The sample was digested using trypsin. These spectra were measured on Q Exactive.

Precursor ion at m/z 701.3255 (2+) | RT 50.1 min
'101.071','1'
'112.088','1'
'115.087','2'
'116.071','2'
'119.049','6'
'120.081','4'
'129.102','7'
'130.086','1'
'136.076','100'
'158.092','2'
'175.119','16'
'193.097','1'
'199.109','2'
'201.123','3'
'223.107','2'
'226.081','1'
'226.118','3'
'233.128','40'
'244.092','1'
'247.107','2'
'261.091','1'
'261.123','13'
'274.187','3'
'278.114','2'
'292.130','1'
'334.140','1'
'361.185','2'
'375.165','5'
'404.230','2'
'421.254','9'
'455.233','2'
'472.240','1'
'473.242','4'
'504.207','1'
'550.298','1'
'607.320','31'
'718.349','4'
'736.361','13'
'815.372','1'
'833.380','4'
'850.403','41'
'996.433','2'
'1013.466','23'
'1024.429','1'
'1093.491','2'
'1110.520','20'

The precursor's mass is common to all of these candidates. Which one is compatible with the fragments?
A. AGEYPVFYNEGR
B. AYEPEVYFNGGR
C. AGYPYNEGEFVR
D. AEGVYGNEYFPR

C
Counting the matched b and y ions gives 2 for A, 1 for B, 10 for C and 1 for D.

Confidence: near certain, 99%
Identified fragments: 136.076: imm. Y | 850.403: y7+ | 233.128: int. YP-CO | 607.320: y5+ | 1013.466: y8+ | 1110.520: y9+ | 175.119: y1+ | 736.361: y6+ | 261.123: int. YP | 421.254: y3+ | 375.165: int. PYN | 833.380: y7-NH3+ | 718.349: y6-H2O+ | 120.081: imm. F | 274.187: y2+ | 1093.491: y9-NH3+ | 996.433: y8-NH3+ | 404.230: y3-NH3+ | 158.092: y1-NH3+ | 278.114: int. YN | 504.207: int. PYNE | 334.140: int. GEF | 112.088: imm. R-NH3 | 226.081: int. NE-H2O | 101.071: a2+ | 244.092: int. NE | 550.298: y4+ | 292.130: b3+